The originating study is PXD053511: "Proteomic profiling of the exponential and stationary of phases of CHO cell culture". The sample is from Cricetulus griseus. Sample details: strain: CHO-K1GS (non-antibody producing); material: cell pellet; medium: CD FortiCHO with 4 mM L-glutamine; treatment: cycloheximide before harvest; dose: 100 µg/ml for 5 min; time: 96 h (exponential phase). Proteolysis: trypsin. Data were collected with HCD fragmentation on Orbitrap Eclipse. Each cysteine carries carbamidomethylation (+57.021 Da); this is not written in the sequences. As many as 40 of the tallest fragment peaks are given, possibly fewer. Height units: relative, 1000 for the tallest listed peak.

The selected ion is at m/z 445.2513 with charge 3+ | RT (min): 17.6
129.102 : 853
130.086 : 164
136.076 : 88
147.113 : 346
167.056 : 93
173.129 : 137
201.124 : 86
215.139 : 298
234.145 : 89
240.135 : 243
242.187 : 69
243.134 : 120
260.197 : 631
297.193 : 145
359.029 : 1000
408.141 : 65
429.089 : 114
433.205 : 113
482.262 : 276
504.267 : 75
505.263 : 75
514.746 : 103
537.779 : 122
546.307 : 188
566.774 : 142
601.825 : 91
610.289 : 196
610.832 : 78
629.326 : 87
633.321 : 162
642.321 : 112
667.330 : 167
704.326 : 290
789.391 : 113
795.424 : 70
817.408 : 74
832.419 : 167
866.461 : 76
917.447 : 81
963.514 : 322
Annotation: 147.113 y1+, 260.197 y2+, 504.267 y4+, 667.330 y5+, 795.424 y6+, 866.461 y7+, 963.514 y8+, 482.262 y8++, 546.307 y9++, 610.832 y10++, 243.134 b2+, 537.779 b9++, 129.102 y1-H2O+, 130.086 y1-NH3+, 242.187 y2-H2O+, 601.825 y10-H2O++, 215.139 a2+, 297.193 KPA internal, 408.141 YED internal, 704.326 PAKYED internal, 136.076 immonium Y
Sequence: LEKPAKYEDIK (very strong)
PTMs: none
Molecular formula: C61H100N14O19
Precursor error: +2.4 ppm
Explained intensity: 59%
Precursor neutral mass: 1332.732 Da
Order taken from the database: E8-D9
Probably mixed in: LSSQQFHEAASK (3+), giving 201.124 b2+, 234.145 y2+, 505.263 y5+, 642.321 y6+, 789.391 y7+, 917.447 y8+